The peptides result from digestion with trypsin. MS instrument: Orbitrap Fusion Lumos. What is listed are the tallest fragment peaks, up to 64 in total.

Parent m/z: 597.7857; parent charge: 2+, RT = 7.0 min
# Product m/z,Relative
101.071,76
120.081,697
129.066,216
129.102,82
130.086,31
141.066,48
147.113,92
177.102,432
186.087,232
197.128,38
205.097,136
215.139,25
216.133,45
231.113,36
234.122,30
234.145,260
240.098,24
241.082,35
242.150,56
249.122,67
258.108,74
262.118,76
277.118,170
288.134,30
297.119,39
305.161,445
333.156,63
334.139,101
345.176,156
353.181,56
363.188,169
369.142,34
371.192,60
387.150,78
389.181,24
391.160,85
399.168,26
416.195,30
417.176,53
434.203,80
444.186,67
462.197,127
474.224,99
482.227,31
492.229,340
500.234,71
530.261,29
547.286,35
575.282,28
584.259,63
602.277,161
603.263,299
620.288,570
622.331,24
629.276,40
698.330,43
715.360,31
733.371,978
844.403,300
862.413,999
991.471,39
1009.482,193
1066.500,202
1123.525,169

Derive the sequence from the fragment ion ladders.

A neutral mass of 1193.557 Da follows from the precursor at m/z 597.7857 with charge 2+.

y series (read from the C-terminus; start 19.018, water plus a proton):
y1 147.113: +128.095 = K
y2 234.145: +87.032 = S
y3 363.188: +129.043 = E
y4 492.229: +129.041 = E
y5 620.288: +128.059 = Q
y6 733.371: +113.083 = L/I
y7 862.413: +129.042 = E
y8 1009.482: +147.069 = F
y9 1066.500: +57.018 = G
y10 1123.525: +57.025 = G
From the last y ion up to MH+: 71.04 = A

Reading from the N-terminal end, the b series starts at a proton (1.007):
b? 129.066: +128.059 = a mass that would fit Q, or A + G
b? 186.087: +57.021 = G
b? 333.156: +147.069 = F
b? 462.197: +129.041 = E
b? 575.282: +113.085 = L/I

Match = AGGFEIQEESK, mass (calc.) = 1193.556 Da. Telling L from I takes more than these masses.

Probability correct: 0.99
Fragment annotation: y1 = 147.113; y2 = 234.145; y3 = 363.188; y4 = 492.229; y5 = 620.288; y6 = 733.371; y7 = 862.413; y8 = 1009.482; y9 = 1066.500; y10 = 1123.525; b2 = 129.066; b3 = 186.087; b4 = 333.156; b5 = 462.197; b6 = 575.282; y1-H2O = 129.102; y1-NH3 = 130.086; y2-H2O = 216.133; y3-H2O = 345.176; y5-H2O = 602.277; y5-NH3 = 603.263; y6-H2O = 715.360; y7-H2O = 844.403; y8-H2O = 991.471; b5-H2O = 444.186; a2 = 101.071; a4 = 305.161; a5 = 434.203; a6 = 547.286; GF-CO internal = 177.102; GF internal = 205.097; QE-H2O internal = 240.098; IQ internal = 242.150; FE-CO internal = 249.122; QE internal = 258.108; GGF internal = 262.118; FE internal = 277.118; GFE internal = 334.139; EIQ-H2O internal = 353.181; QEE-H2O internal = 369.142; EIQ internal = 371.192; QEE internal = 387.150; GGFE internal = 391.160; EIQE internal = 500.234; imm(F) = 120.081